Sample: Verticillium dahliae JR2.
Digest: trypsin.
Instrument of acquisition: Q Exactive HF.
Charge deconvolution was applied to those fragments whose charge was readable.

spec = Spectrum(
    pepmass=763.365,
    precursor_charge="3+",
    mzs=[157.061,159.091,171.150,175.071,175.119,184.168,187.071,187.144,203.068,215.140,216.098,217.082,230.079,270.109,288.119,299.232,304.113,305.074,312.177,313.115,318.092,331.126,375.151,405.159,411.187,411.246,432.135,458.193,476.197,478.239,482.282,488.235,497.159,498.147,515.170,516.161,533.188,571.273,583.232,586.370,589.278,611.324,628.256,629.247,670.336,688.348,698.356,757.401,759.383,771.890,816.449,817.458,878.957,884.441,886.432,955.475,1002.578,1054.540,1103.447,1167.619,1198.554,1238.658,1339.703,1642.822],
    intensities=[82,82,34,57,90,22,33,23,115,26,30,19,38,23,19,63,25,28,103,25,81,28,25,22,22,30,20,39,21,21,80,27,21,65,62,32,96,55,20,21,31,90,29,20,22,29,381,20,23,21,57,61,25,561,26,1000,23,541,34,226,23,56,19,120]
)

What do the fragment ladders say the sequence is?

In neutral form, the 3+ precursor at m/z 763.365 has a mass of 2287.073 Da.

From the C-terminus, the y series, with water plus one proton (19.018) as its origin:
y1 175.119: +156.101 = R
y2 312.177: +137.058 = H
y3 411.246: +99.069 = V
y4 482.282: +71.036 = A
y5 611.324: +129.042 = E
y6 698.356: +87.032 = S
y7 884.441: +186.085 = W
y8 955.475: +71.034 = A
y9 1054.540: +99.065 = V
y10 1167.619: +113.079 = L/I
y11 1238.658: +71.039 = A
y12 1339.703: +101.045 = T
y ion 1642.822: +303.119 = a gap that could be M(+15.99) + R
The last y ion falls 645.26 short of MH+, which corresponds to a gap, left open

b series | from N-terminus | start H+ (1.007):
b2 203.068: +202.061 = a gap that could be A + M, or D + S
b3 318.092: +115.024 = D
b4 432.135: +114.043 = N
b5 533.188: +101.053 = T

Between the cleavages of b 533.188 and y 1642.822, by the precursor mass: 113.08 = L/I

Together the steps give <gap 202.061>DNTL<gap 303.119>TALVAWSEAVHR, with each open stretch written as its mass. Read L as L or I.

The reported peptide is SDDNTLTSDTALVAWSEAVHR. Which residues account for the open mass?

- SD: calculated 202.059, observed 202.061
- TSD: calculated 303.107, observed 303.119
The peptide's calculated mass is 2287.072 Da.

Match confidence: very high
Ion assignments: 175.12 is y1+; 312.18 is y2+; 411.25 is y3+; 482.28 is y4+; 611.32 is y5+; 698.36 is y6+; 884.44 is y7+; 955.48 is y8+; 478.24 is y8++; 1054.54 is y9+; 1167.62 is y10+; 1238.66 is y11+; 1339.70 is y12+; 1642.82 is y15+; 203.07 is b2+; 318.09 is b3+; 432.14 is b4+; 533.19 is b5+; 515.17 is b5-H2O+; 516.16 is b5-NH3+; 628.26 is b6-H2O+; 629.25 is b6-NH3+; 1103.45 is b11-H2O+; 175.07 is a2+; 187.14 is internal-TL-CO; 215.14 is internal-TL; 216.10 is internal-NT; 217.08 is internal-DT; 270.11 is internal-DTA-H2O; 288.12 is internal-DTA; 304.11 is internal-TSD; 313.12 is internal-DNT-H2O; 331.13 is internal-DNT; 375.15 is internal-SDTA; 405.16 is internal-TSDT; 159.09 is imm. W